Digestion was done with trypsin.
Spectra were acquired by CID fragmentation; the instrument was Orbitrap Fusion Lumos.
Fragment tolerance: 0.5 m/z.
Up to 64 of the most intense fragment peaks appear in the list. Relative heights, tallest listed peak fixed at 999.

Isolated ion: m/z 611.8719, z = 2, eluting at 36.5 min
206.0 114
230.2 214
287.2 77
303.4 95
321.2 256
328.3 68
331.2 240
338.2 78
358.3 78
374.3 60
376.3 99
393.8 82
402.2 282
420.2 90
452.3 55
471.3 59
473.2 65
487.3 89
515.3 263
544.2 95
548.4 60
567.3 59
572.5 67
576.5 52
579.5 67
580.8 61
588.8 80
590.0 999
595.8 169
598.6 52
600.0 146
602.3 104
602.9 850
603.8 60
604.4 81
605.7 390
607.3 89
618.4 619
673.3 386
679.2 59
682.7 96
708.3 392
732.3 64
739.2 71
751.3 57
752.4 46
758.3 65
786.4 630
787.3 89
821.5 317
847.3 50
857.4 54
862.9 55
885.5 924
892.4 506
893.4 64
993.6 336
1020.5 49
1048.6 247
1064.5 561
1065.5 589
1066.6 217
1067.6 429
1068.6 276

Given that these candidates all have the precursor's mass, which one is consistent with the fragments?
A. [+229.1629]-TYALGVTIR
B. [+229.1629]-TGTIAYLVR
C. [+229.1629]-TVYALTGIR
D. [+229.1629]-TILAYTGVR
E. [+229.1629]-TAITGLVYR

Chosen: E ([+229.1629]-TAITGLVYR).

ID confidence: 99%
Matched peaks: 885.5 = b(7); 602.9 = p-H2O++; 786.4 = b(6); 892.4 = y(8); 708.3 = y(6); 673.3 = b(5); 821.5 = y(7); 402.2 = b(2); 515.3 = b(3); 1048.6 = b(8); 331.2 = b(1); 420.2 = y(3)-NH3; 607.3 = y(5); 787.3 = b(6) 13C; 487.3 = a(3); 338.2 = y(2); 893.4 = y(8) 13C; 374.3 = a(2); 1020.5 = a(8)